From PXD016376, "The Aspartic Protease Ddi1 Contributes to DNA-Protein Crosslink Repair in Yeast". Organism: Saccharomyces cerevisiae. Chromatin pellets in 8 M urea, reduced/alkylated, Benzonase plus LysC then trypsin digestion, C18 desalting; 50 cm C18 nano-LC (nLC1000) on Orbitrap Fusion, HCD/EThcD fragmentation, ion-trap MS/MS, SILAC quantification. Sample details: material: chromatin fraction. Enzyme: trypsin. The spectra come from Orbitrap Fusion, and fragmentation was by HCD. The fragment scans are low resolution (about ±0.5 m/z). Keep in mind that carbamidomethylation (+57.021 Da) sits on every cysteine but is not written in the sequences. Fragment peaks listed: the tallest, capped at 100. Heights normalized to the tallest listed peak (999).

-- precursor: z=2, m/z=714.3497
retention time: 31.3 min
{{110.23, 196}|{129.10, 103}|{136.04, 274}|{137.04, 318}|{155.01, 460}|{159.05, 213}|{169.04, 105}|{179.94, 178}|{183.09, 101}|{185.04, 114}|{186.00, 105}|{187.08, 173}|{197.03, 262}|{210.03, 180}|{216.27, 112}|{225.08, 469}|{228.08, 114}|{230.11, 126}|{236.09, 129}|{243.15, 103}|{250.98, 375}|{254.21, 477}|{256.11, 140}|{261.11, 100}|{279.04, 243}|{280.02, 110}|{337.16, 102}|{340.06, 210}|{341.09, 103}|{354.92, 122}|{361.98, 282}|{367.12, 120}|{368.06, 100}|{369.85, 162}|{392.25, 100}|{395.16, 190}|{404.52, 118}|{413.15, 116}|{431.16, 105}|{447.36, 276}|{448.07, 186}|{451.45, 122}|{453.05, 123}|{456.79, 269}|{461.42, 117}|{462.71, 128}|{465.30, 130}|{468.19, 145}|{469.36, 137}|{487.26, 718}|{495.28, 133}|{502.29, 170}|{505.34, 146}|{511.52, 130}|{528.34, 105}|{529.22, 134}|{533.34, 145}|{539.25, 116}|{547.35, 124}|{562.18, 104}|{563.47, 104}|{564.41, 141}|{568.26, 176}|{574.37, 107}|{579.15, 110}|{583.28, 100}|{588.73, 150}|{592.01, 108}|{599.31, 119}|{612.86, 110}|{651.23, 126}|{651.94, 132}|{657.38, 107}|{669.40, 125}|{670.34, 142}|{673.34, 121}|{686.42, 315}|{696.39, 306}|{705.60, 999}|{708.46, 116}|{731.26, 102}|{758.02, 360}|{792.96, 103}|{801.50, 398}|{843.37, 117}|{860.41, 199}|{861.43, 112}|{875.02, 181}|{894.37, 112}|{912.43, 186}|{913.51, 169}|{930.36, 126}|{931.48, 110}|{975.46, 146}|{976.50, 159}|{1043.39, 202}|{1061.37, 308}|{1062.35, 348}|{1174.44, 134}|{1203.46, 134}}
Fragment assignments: y1-H2O at 137.04 | y1 at 155.01 | a2 at 197.03 | b2 at 225.08 | y2-H2O at 236.09 | y2 at 254.21 | b3 at 340.06 | y3 at 367.12 | b4 at 453.05 | b5 or y5-NH3 at 568.26 | b6-H2O at 651.23 | precursor-H2O²⁺ at 705.60 | b8 or y8-NH3 at 843.37 | y8 at 860.41 | y8 M+1 at 861.43 | b9 at 930.36 | y9 at 975.46 | b10-H2O at 1043.39 | b10 at 1061.37 | b11 at 1174.44 | y11 at 1203.46
Assignment: HSDLDTSSSMIVK[+8.0142]
Estimated confidence: very high
Mods: a heavy SILAC label on K13
Precursor mass error: -0.3 ppm
Share of listed intensity explained: 29%
Cleavages seen: 8 of 12
From protein: U3 small nucleolar RNA-associated protein 20 (UTP20, P35194)
Location: 1707-1719
Order not fixed by the main ion series: H1-S2, T6-S9